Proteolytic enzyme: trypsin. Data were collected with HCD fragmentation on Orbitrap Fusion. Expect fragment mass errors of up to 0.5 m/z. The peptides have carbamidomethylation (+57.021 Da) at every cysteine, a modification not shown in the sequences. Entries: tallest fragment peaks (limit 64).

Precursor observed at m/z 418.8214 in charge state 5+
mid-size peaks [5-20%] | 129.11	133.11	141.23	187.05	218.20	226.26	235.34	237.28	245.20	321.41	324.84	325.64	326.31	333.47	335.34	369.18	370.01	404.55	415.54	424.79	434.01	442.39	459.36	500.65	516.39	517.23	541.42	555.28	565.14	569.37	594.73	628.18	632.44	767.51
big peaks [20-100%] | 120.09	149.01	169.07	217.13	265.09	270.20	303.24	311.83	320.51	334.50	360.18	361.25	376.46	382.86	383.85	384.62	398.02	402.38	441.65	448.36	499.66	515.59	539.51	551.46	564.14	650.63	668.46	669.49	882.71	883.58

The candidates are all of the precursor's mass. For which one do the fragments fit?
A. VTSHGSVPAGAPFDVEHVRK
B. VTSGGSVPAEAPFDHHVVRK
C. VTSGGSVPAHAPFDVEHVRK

The answer is A.

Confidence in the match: near certain
Peaks accounted for:
m/z 303.24: y(2)
m/z 402.38: y(3)
m/z 539.51: y(4)
m/z 767.51: y(6)
m/z 882.71: y(7)
m/z 515.59: y(8)++
m/z 628.18: y(11)++
m/z 569.37: b(6)
m/z 270.20: b(3)-H2O or y(4)++
m/z 668.46: y(5) or b(7)
m/z 415.54: precursor-H2O^5
m/z 120.09: imm. F